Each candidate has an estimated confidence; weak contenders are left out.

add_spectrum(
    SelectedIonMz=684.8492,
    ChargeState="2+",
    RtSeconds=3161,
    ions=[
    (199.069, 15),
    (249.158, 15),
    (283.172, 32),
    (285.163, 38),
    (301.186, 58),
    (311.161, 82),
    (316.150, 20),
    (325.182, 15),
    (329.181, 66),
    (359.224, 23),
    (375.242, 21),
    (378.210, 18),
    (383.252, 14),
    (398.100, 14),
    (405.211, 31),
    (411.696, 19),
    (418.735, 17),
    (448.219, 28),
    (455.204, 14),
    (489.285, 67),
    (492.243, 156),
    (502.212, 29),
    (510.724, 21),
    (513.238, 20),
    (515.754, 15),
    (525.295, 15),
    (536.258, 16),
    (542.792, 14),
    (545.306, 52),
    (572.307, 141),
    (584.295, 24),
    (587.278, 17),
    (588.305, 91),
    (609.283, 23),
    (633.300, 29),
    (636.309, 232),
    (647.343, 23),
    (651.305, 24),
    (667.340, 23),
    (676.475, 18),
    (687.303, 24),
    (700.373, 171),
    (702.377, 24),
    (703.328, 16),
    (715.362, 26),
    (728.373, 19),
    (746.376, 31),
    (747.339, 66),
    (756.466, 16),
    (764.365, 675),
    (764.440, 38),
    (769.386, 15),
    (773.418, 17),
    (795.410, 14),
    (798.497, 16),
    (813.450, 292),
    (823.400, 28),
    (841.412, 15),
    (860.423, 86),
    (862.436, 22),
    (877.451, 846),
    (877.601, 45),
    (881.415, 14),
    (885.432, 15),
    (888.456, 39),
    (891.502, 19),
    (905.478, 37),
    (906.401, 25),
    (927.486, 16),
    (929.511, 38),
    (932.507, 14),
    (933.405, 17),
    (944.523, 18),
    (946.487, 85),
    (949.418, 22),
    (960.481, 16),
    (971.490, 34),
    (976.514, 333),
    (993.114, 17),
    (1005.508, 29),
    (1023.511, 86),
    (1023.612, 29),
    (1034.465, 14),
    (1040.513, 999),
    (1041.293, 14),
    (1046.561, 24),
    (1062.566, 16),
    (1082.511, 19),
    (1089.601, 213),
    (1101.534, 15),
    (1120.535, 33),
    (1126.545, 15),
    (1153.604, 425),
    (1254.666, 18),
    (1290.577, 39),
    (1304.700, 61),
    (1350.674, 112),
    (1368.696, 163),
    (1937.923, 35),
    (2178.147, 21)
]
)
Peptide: NTLYLQM[Oxidation]NSLR, probability 0.99
Modified residues: oxidation on M7 | Error: -2.1 ppm | Share of listed intensity explained: 71% | Bonds covered: 8 of 10 | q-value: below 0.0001
Fragment assignments: b2-NH3+ at 199.069, a3+ at 301.186, b3+ at 329.181, y3+ at 375.242, int(YLQ) at 405.211, y4+ at 489.285, b4+ at 492.243, b5-NH3+ at 588.305, y5+ at 636.309, y6-CH4SO+ at 700.373, y6-H2O+ at 746.376, y6-NH3+ at 747.339, y6+ at 764.365, y7-CH4SO+ at 813.450, y7-NH3+ at 860.423, y7+ at 877.451, y8-CH4SO+ at 976.514, y8-NH3+ at 1023.511, y8+ at 1040.513, y9-CH4SO+ at 1089.601, y9+ at 1153.604, y10+ at 1254.666, parent+ at 1368.696

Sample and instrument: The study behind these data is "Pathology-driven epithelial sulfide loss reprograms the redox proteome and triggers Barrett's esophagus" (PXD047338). Sampled organism(s): Homo sapiens. Conditions of this sample: material: esophageal biopsy. Enzyme used for proteolysis: trypsin. Acquisition was done on timsTOF Pro 2.